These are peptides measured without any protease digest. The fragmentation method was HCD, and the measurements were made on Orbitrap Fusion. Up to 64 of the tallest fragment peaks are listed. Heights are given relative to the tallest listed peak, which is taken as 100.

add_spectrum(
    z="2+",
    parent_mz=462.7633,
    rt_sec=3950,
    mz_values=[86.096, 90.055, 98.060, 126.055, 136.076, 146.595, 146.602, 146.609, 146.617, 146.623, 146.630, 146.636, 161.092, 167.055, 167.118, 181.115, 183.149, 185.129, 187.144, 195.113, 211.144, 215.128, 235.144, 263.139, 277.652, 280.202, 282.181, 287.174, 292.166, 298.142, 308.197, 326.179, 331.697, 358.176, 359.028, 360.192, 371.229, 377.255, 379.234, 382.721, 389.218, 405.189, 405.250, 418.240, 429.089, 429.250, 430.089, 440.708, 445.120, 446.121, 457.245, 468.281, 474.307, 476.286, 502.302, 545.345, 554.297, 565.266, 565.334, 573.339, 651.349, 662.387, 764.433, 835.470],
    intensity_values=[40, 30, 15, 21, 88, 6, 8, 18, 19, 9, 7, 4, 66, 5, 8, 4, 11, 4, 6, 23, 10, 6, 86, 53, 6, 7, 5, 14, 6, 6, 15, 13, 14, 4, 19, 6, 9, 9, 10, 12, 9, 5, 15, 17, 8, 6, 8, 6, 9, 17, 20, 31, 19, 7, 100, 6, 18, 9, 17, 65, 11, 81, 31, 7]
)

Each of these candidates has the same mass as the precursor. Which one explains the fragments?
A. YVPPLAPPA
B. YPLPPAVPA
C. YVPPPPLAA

Candidate C.

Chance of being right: 0.99
Peaks accounted for: imm. L/I (86.096); y1 (90.055); imm. Y (136.076); y2 (161.092); int(PP-CO) (167.118); int(PL-CO) (183.149); int(LA) (185.129); int(PP) (195.113); int(PL) (211.144); a2 (235.144); b2 (263.139); int(PLA) (282.181); int(PPP) (292.166); int(PPL) (308.197); b3 (360.192); y4 (371.229); int(PPLA) (379.234); int(PPPP) (389.218); int(PPPL) (405.250); a4 (429.250); b4 (457.245); y5 (468.281); int(PPPLA) (476.286); int(PPPPL) (502.302); b5 (554.297); y6 (565.334); int(PPPPLA) (573.339); b6 (651.349); y7 (662.387); b7 (764.433); b8 (835.470)